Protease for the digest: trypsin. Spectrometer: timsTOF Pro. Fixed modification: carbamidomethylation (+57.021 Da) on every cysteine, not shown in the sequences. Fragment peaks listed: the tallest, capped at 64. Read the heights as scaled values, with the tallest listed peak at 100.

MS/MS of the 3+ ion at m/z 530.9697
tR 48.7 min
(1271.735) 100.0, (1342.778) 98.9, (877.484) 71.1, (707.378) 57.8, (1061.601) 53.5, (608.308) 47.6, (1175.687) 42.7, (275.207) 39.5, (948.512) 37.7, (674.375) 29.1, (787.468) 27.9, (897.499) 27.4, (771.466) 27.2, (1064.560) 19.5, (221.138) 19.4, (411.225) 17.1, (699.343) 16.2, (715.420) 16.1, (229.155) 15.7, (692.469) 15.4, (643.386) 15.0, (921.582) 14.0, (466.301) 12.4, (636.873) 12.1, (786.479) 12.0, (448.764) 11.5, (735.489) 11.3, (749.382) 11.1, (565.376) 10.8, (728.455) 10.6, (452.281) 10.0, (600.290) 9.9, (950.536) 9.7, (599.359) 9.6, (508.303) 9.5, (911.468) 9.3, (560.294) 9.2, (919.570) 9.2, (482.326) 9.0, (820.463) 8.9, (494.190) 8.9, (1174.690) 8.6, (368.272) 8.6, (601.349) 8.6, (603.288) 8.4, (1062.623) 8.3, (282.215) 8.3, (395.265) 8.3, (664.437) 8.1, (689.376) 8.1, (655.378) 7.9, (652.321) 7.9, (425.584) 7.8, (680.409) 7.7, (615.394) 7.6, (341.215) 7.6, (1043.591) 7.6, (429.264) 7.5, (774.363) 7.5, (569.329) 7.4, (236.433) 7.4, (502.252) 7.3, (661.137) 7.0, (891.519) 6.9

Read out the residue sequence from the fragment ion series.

Precursor neutral mass is 1589.887 Da (m/z 530.9697, charge state 3+).

Take water plus a proton (19.018) as the start and read the y series from the C-terminus:
y2 275.207: +256.189 = maybe K + K
y(n) 608.308: +333.101 = a gap that fits M(+15.99) + W (order open)
y(n) 707.378: +99.070 = V
y(n) 820.463: +113.085 = L/I
y(n) 877.484: +57.021 = G
y(n) 948.512: +71.028 = A
y(n) 1061.601: +113.089 = L/I
y(n) 1174.690: +113.089 = L/I
y(n) 1271.735: +97.045 = P
y(n) 1342.778: +71.043 = A
MH+ minus the last y ion: 248.12 = a gap that fits F + T (order open)

What the steps support is [gap 248.12]APLLAGLV[gap 333.101][gap 256.189]; they leave the rest open. L is written for L/I.

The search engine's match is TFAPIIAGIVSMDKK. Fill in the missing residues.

The gap of 248.12 is TF, calculated 248.116.
The gap of 333.101 is SMD, calculated 333.099.
The gap of 256.189 is KK, calculated 256.190.
Calculated mass 1589.885 Da; observed 1589.887 Da.

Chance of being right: 99%
Explained peaks: 275.207 -> y_2 | 395.265 -> int(APII) | 608.308 -> y_5 | 643.386 -> b_6 | 689.376 -> y_6-H2O | 707.378 -> y_6 | 820.463 -> y_7 | 877.484 -> y_8 | 948.512 -> y_9 | 1043.591 -> y_10-H2O | 1061.601 -> y_10 | 1174.690 -> y_11 | 1271.735 -> y_12 | 1342.778 -> y_13